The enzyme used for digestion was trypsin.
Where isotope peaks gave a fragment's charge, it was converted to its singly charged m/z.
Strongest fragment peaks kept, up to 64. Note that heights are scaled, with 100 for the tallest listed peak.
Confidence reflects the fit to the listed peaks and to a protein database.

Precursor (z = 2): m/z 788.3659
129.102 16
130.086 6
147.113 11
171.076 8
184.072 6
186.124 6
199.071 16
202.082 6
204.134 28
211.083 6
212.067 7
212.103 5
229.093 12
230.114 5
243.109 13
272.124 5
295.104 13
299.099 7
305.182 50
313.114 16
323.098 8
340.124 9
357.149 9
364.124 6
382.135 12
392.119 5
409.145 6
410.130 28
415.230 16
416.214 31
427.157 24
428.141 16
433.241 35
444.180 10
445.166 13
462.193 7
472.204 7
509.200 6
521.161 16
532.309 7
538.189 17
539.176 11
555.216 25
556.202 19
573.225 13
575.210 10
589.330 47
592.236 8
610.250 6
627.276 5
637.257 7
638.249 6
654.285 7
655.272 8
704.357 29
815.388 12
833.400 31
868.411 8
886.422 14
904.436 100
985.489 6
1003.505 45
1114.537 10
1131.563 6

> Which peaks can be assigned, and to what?
* 147.113 = y1 +K
* 204.134 = y2 +G
* 305.182 = y3 +T
* 433.241 = y4 +Q
* 532.309 = y5 +V
* 589.330 = y6 +G
* 704.357 = y7 +N[+0.9840]
* 833.400 = y8 +E
* 904.436 = y9 +A
* 1003.505 = y10 +V
* 1131.563 = y11 +Q
* 445.166 = b4
* 573.225 = b5 +Q
* 129.102 = y1-H2O
* 130.086 = y1-NH3
* 186.124 = y2-H2O
* 415.230 = y4-H2O
* 416.214 = y4-NH3
* 815.388 = y8-H2O
* 886.422 = y9-H2O
* 985.489 = y10-H2O
* 1114.537 = y11-NH3
* 199.071 = b2-H2O
* 313.114 = b3-H2O
* 427.157 = b4-H2O
* 428.141 = b4-NH3
* 555.216 = b5-H2O
* 556.202 = b5-NH3
* 654.285 = b6-H2O
* 655.272 = b6-NH3
* 184.072 = internal-SN-H2O
* 202.082 = internal-SN
* 212.103 = internal-QT-H2O
* 229.093 = internal-NN
* 230.114 = internal-QT
* 243.109 = internal-NQ
* 272.124 = internal-N[+0.9840]GV
* 357.149 = internal-NNQ

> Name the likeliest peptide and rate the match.
ESNNQVAEN[+0.9840]GVQTGK, 99%